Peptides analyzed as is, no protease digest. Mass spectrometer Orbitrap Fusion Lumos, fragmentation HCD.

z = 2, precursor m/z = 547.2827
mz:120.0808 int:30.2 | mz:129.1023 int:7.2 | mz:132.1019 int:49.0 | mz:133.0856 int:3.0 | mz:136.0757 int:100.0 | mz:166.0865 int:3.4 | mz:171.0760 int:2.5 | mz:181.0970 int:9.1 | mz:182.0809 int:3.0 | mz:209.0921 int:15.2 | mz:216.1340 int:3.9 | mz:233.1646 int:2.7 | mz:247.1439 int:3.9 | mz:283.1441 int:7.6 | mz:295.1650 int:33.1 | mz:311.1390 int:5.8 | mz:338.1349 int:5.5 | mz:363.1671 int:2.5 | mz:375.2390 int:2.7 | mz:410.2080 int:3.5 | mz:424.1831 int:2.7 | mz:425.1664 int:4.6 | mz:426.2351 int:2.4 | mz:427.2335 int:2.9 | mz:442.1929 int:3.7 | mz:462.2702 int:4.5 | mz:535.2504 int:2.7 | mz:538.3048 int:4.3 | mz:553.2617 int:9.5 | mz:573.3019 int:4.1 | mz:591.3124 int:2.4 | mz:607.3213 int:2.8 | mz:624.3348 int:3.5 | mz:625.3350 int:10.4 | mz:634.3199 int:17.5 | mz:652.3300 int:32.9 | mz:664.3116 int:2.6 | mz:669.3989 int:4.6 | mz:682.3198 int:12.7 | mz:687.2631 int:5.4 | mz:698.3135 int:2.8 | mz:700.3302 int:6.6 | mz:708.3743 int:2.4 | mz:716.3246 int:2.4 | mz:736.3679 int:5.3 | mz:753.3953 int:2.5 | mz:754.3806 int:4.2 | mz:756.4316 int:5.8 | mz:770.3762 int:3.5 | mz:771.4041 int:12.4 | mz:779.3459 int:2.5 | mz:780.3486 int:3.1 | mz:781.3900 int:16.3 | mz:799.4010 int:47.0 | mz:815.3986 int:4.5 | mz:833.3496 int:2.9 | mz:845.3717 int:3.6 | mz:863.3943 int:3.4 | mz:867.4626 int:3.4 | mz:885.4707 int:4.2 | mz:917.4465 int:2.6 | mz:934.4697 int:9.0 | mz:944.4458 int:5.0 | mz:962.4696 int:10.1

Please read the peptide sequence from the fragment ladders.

From precursor m/z 547.2827 and charge 2+, the neutral mass comes to 1092.551 Da.

The y series goes from the C-terminus, and its starting value is water plus a proton (19.018):
y1 132.1019: +113.0841 = L/I
y2 295.1650: +163.0631 = Y
y 669.3989: +374.2339 = residues not identified by this step
y 756.4316: +87.0327 = S
y 885.4707: +129.0391 = E
Last y ion to MH+: 208.09 = possibly A + H

b ions in order from the N-terminus, measured from a proton (1.007):
b2 209.0921: +208.0848 = possibly A + H
b3 338.1349: +129.0428 = E
b4 425.1664: +87.0315 = S
b5 553.2617: +128.0953 = K
b6 652.3300: +99.0683 = V
b7 799.4010: +147.0710 = F
b8 962.4696: +163.0686 = Y
Remaining mass between the last b ion and MH+ - H2O: 113.08 = L/I

That gives (208.0848 Da)ESKVFYL; these steps do not settle the rest. L stands for leucine or isoleucine, which have the same mass.

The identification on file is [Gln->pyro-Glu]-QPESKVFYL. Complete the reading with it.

Gap 208.0848 -> [Gln->pyro-Glu]-QP (208.085)
Peptide mass: 1092.549 Da (calculated).

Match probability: 0.99
Labelled peaks: 136.0757 [immonium Y] | 132.1019 [y_1] | 799.4010 [b_7] | 295.1650 [y_2] | 652.3300 [b_6] | 120.0808 [immonium F] | 634.3199 [b_6-H2O] | 781.3900 [b_7-H2O] | 209.0921 [b_2] | 771.4041 [a_7] | 962.4696 [b_8] | 553.2617 [b_5] | 181.0970 [a_2] | 934.4697 [a_8] | 283.1441 [int. FY-CO] | 756.4316 [y_6] | 311.1390 [int. FY] | 338.1349 [b_3] | 944.4458 [b_8-H2O] | 425.1664 [b_4] | 669.3989 [y_5] | 462.2702 [int. SKVF] | 538.3048 [int. KVFY] | 885.4707 [y_7] | 247.1439 [int. VF] | 216.1340 [int. SK] | 624.3348 [a_6] | 410.2080 [int. VFY] | 867.4626 [y_7-H2O] | 535.2504 [b_5-H2O] | 375.2390 [int. KVF]